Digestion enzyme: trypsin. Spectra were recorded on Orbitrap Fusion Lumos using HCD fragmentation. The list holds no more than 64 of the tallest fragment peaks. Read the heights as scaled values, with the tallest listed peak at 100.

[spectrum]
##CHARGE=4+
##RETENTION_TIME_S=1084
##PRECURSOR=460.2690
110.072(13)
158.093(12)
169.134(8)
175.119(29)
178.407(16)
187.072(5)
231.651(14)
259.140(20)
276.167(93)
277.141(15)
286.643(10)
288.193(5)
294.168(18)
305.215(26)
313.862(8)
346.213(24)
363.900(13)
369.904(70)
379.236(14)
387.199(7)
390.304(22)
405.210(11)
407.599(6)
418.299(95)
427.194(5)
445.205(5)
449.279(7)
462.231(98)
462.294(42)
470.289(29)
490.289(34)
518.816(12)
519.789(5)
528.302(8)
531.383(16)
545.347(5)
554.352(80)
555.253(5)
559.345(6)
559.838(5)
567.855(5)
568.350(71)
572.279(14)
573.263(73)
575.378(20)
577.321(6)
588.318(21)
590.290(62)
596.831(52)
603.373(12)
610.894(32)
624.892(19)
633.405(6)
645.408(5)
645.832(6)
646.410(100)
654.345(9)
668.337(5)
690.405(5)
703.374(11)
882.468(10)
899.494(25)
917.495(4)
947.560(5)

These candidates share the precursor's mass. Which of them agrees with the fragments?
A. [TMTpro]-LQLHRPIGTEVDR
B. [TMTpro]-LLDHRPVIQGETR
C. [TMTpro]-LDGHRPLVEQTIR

B ([TMTpro]-LLDHRPVIQGETR). Matched ions (b and y): 2 for A, 20 for B and 2 for C.

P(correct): 99%
Assignments:
* 175.119 = y1+
* 276.167 = y2+
* 405.210 = y3+
* 462.231 = y4+
* 590.290 = y5+
* 703.374 = y6+
* 899.494 = y8+
* 528.302 = y9++
* 596.831 = y10++
* 654.345 = y11++
* 418.299 = b1+
* 531.383 = b2+
* 646.410 = b3+
* 470.289 = b5++
* 313.862 = b5+++
* 518.816 = b6++
* 346.213 = b6+++
* 568.350 = b7++
* 379.236 = b7+++
* 624.892 = b8++
* 158.093 = y1-NH3+
* 259.140 = y2-NH3+
* 387.199 = y3-H2O+
* 445.205 = y4-NH3+
* 572.279 = y5-H2O+
* 573.263 = y5-NH3+
* 286.643 = y5-H2O++
* 882.468 = y8-NH3+
* 519.789 = y9-NH3++
* 588.318 = y10-NH3++
* 645.832 = y11-NH3++
* 559.345 = b7-H2O++
* 559.838 = b7-NH3++
* 390.304 = a1+
* 187.072 = internal GE
* 294.168 = internal HR
* 490.289 = internal HRPV
* 110.072 = immonium H
* 305.215 = tag ion